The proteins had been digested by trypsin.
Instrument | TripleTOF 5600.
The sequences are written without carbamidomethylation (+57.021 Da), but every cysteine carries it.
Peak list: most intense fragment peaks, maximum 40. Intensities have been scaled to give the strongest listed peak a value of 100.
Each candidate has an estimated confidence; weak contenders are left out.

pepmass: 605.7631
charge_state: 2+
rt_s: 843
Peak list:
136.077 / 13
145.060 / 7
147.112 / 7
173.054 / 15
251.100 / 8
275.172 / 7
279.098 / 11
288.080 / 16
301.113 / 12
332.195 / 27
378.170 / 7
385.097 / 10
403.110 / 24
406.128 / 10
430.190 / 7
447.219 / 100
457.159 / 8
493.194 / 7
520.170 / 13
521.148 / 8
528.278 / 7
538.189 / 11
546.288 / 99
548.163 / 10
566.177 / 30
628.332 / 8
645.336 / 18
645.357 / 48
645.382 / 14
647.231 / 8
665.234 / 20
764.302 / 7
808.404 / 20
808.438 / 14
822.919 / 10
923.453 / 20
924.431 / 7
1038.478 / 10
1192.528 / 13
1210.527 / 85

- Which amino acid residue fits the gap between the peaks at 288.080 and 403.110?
  The difference is 115.030, which corresponds to aspartate (D), residue mass 115.027.

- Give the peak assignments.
  y1 +K = 147.112, y2 +Q = 275.172, y3 +G = 332.195, y4 +N[Deamidated] = 447.219, y5 +V = 546.288, y6 +V = 645.357, y7 +Y = 808.404, y8 +D = 923.453, y9 +D = 1038.478, b2 +DG = 173.054, b3 +D = 288.080, b4 +D = 403.110, b5 +Y = 566.177, b6 +V = 665.234, b7 +V = 764.302, y4-17 = 430.190, y6-17 = 628.332, b4-18 = 385.097, b5-18 = 548.163, b6-18 = 647.231, a2 = 145.060, p = 1210.527, int(DY-28) = 251.100, int(DY) = 279.098, int(N[Deamidated]GQ) = 301.113, int(DYV) = 378.170, int(DDYV) = 493.194, Y immonium = 136.077

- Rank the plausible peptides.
  1) DGDDYVVN[Deamidated]GQK (confident, 99%)

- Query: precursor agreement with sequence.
  Calculation gives m/z 605.7648, hence an error of -2.7 ppm.

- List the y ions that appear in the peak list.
  y1, y2, y3, y4, y5, y6, y7, y8 and y9.

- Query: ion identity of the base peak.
  The identity of the m/z 447.219 peak is y4: the last 4 residues (NGQK), charge 1+.

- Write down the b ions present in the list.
  b2, b3, b4, b5, b6 and b7.